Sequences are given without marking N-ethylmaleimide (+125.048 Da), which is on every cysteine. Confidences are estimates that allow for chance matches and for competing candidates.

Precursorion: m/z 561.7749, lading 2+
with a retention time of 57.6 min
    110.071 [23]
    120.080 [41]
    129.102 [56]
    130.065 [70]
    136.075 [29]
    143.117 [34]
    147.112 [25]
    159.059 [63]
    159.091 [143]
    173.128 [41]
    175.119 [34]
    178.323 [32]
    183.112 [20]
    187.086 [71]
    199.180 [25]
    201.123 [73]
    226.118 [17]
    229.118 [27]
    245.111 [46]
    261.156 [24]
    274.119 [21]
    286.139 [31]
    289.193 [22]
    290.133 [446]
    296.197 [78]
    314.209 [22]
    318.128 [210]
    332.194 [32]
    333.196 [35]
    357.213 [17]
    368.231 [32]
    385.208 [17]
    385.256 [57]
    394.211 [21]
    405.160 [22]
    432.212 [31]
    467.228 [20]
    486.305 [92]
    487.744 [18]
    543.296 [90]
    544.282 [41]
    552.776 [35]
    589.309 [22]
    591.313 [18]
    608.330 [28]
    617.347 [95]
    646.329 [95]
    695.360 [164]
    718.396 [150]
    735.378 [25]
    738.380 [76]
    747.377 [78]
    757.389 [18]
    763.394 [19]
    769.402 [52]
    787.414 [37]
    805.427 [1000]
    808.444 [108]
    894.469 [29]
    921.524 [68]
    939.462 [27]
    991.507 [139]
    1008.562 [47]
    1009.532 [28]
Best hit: MWSTMTPLR
Posterior probability: 0.99
Precursor error: -0.8 ppm; Backbone bonds with an ion: 7 of 8; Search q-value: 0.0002; Neutral mass: 1121.535 Da; Order not shown by the fragments: P7-L8
Annotated peaks: 159.091 W immonium, 175.119 y1, 274.119 internal WS, 290.133 a2, 318.128 b2, 368.231 y3-NH3, 385.256 y3, 394.211 y7-H2O++, 405.160 b3, 486.305 y4, 487.744 y8-NH3++, 552.776 p-H2O++, 617.347 y5, 718.396 y6, 787.414 y7-H2O, 805.427 y7, 991.507 y8

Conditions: Species listed for the study: Yarrowia lipolytica and Rhodotorula toruloides. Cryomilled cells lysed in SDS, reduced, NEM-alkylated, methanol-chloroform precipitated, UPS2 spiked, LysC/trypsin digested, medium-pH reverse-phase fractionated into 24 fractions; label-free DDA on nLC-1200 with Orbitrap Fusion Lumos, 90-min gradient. Sample details: strain: IFO0880; material: cells; method: label-free data-dependent acquisition, Orbitrap Fusion Lumos. Protein digestion was performed with trypsin. The data were collected using HCD fragmentation.